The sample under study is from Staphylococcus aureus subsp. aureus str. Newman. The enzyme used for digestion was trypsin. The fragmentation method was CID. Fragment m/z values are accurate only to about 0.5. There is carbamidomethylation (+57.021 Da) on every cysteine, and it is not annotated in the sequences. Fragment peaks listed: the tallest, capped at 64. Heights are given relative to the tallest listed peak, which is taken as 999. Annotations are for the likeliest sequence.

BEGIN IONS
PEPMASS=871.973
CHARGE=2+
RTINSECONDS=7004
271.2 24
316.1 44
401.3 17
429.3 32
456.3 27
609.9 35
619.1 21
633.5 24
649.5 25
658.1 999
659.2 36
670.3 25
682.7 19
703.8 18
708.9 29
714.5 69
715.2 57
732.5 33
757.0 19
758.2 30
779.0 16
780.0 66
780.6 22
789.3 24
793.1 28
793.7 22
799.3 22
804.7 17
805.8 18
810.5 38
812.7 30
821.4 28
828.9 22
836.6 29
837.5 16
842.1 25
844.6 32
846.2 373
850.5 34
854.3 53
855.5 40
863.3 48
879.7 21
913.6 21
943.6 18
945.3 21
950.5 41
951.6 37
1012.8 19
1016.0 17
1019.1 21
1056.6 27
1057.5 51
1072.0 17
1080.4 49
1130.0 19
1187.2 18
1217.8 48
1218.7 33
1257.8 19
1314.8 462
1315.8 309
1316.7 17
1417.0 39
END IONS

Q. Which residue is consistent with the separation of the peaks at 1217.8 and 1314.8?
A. Subtraction gives 97.0, which matches the residue mass of proline (P) (97.1).

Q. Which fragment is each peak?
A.
m/z 633.5: y5
m/z 732.5: y6
m/z 950.5: y8
m/z 1217.8: y11
m/z 1314.8: y12
m/z 658.1: y12++
m/z 780.0: y14++
m/z 316.1: b3
m/z 429.3: b4
m/z 1218.7: y11 iso1
m/z 1315.8: y12 iso1

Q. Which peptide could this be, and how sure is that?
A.
  AIMLPPGLAFVAYSHR (confidence 0.99)

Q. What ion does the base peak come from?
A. Peak at m/z 658.1, assigned y12++: the last 12 residues (PPGLAFVAYSHR), charge 2+.

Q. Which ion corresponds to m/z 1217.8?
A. m/z 1217.8 is assigned as y11, that is, the last 11 residues (PGLAFVAYSHR), charge 1+.

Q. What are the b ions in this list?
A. b3 and b4.